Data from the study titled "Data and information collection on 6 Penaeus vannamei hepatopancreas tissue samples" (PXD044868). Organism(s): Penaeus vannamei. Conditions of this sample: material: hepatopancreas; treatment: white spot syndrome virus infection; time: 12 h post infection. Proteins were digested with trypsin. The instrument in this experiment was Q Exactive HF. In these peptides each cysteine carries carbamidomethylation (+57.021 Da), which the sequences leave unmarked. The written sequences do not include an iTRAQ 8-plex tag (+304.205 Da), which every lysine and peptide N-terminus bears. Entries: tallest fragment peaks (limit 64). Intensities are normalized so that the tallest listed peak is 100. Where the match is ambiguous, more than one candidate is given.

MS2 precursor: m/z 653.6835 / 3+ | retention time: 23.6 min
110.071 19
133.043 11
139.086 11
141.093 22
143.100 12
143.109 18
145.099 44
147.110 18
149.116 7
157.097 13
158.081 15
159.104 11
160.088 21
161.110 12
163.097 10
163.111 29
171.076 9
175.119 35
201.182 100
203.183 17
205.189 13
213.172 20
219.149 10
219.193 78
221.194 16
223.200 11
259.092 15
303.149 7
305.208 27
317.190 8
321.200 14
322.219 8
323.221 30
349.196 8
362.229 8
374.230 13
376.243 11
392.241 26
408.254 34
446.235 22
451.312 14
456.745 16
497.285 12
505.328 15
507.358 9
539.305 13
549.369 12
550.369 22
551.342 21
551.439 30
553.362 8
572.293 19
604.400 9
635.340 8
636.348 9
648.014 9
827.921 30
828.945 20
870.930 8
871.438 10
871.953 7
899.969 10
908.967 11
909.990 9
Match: SIVCSDKDEAAR
Assignment confidence: 85%
Mods: only the fixed ones | Molecular formula: C67[13C]14H139N23[15N]2O28S | Calculated mass: 1958.0352 Da | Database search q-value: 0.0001 | Taxon: Penaeus vannamei | Precursor neutral mass: 1958.029 Da | Peptide ends: one end was not made by the enzyme | Order not fixed by the main ion series: C4-D6, K7-D8
Peak identities: 175.119 = y1, 392.241 = b1, 446.235 = y4, 505.328 = b2, 497.285 = y6++, 133.043 = C(cam) immonium, 604.400 = b3, 648.014 = prec-NH3+++, 317.190 = y3